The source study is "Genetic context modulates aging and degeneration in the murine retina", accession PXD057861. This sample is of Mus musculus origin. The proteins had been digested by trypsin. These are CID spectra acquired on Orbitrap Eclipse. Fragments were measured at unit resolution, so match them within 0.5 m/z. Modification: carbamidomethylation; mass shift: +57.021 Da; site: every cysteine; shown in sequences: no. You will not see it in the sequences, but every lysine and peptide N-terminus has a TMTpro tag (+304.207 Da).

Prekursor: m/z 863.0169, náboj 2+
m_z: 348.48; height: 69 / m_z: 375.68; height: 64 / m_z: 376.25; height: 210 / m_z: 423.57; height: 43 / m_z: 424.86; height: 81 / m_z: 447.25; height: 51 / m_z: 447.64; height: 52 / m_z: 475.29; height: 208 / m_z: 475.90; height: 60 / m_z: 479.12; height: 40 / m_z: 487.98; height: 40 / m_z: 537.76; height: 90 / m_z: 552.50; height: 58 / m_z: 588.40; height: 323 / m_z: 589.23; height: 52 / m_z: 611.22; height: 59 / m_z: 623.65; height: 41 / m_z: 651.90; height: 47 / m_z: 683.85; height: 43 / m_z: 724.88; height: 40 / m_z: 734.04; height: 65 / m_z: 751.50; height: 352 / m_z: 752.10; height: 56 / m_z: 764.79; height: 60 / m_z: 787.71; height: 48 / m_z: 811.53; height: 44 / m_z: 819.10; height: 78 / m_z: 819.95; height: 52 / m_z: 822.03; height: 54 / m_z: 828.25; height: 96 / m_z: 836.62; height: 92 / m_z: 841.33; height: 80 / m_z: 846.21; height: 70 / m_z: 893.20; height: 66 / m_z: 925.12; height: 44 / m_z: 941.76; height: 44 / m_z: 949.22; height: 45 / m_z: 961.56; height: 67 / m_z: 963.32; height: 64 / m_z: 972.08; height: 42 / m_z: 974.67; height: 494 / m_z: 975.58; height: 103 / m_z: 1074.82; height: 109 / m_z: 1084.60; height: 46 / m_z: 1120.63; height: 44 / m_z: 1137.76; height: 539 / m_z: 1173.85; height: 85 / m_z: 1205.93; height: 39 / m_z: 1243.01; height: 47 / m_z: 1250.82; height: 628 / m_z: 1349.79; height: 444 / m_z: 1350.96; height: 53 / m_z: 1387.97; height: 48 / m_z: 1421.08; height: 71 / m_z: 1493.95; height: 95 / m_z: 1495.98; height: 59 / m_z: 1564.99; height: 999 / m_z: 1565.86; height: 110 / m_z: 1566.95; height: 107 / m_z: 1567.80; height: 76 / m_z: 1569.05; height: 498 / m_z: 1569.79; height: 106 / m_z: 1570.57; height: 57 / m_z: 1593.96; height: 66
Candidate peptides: {"AVIYPILVEFTR": "almost certain"}
Formula: C77[13C]7H134N16[15N]2O20
Theoretical neutral mass: 1724.0197 Da
Matched intensity: 48%
Bonds covered: 7 of 11
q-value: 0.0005
Protein match: Hypoxia up-regulated protein 1 (Hyou1, Q9JKR6)
Protein's organism: Mus musculus
Observed mass: 1724.019 Da
Explained peaks:
552.50 → y4
974.67 → y8
487.98 → y8(2+)
1137.76 → y9
1250.82 → y10
1349.79 → y11
376.25 → b1
475.29 → b2
588.40 → b3
751.50 → b4
961.56 → b6
1074.82 → b7
1173.85 → b8
1120.63 → y9-NH3
348.48 → a1
447.25 → a2
589.23 → b3 M+1
975.58 → y8 M+1
1350.96 → y11 M+1